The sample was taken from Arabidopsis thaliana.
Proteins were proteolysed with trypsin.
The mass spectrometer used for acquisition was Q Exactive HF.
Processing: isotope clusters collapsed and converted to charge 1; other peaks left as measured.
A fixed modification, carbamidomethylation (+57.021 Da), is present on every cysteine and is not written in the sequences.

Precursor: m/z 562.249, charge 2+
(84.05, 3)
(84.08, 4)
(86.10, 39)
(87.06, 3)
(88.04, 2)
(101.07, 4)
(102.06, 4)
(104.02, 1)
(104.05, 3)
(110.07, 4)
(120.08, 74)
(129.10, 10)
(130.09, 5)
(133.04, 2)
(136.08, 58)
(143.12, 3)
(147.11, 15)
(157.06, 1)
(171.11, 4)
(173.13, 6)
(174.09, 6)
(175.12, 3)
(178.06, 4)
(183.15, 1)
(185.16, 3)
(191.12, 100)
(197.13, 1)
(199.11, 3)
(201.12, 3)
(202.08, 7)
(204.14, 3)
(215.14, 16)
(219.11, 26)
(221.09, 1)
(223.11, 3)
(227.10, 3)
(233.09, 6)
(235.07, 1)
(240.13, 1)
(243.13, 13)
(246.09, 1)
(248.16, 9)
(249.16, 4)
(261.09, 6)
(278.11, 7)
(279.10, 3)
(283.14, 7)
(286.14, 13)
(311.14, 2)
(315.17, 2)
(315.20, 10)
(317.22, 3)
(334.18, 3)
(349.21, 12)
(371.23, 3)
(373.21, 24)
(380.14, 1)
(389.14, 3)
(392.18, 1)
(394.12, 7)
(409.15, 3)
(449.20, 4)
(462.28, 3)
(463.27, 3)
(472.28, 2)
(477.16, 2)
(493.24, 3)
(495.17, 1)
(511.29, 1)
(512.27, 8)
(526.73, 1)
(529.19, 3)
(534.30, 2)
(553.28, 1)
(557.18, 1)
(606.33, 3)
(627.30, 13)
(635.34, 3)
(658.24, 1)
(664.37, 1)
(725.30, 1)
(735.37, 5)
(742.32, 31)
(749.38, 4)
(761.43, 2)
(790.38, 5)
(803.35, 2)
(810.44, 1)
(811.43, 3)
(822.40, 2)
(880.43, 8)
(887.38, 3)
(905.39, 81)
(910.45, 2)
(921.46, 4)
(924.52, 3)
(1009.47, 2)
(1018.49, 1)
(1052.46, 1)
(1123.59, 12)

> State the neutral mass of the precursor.
In daltons, 1122.483, from (m/z − 1.00728) × 2.

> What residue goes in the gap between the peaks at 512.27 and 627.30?
With a residue mass of 115.03, aspartate (D) matches the gap of 115.03.

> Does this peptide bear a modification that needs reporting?
Negative.

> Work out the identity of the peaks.
a2 191.12
y7 905.39
immonium F 120.08
immonium Y 136.08
y6 742.32
b2 219.11
y1 147.11
y5 627.30
y3 349.21
y1-H2O 129.10
y2 248.16
y4 512.27
internal FY-CO 283.14
internal YDD 394.12
y1-NH3 130.09
immonium K-NH3 84.08
y7-H2O 887.38
internal YD 279.10
immonium D 88.04
internal FY 311.14
y8++ 526.73
y8 1052.46
internal DYT 380.14
internal DDYT 495.17
y6-NH3 725.30

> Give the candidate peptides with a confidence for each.
AFYDDYTTK - 0.99

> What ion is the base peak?
The peak at m/z 191.12 is the ion a2, which here means the first 2 residues (AF), charge 1+, minus CO.